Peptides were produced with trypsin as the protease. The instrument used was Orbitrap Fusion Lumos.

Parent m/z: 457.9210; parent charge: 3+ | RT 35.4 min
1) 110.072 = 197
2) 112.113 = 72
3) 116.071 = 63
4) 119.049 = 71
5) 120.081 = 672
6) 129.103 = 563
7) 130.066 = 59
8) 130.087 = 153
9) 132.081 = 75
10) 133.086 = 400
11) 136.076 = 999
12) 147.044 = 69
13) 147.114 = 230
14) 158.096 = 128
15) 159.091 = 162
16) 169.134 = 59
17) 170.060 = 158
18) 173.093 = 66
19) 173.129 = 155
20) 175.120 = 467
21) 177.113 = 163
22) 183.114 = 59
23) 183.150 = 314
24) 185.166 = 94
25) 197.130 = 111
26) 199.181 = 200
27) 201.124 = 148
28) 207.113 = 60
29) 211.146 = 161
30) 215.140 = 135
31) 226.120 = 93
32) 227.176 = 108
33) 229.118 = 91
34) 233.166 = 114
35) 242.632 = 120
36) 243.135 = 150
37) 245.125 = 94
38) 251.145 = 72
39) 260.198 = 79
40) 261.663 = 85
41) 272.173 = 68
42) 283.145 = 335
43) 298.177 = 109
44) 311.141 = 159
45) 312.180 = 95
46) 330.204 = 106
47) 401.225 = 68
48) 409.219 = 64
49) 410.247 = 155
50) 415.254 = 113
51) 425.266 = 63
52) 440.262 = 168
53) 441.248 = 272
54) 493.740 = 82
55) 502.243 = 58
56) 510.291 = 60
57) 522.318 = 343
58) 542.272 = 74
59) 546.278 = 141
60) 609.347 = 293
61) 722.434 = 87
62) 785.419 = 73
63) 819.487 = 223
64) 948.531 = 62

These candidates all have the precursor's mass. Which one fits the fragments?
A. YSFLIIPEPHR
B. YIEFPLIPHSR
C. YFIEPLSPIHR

Answer: C
Matched ions (b and y): 2 for A, 5 for B and 11 for C.

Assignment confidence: 99%
Explained peaks: 175.12 (y1+), 312.18 (y2+), 425.27 (y3+), 522.32 (y4+), 261.66 (y4++), 609.35 (y5+), 722.43 (y6+), 819.49 (y7+), 410.25 (y7++), 948.53 (y8+), 311.14 (b2+), 158.10 (y1-NH3+), 283.15 (a2+), 173.13 (int LS-CO), 183.11 (int LS-H2O), 183.15 (int PL-CO), 201.12 (int LS), 211.15 (int PL), 215.14 (int IE-CO), 243.14 (int IE), 298.18 (int PLS), 110.07 (imm(H)), 120.08 (imm(F)), 136.08 (imm(Y))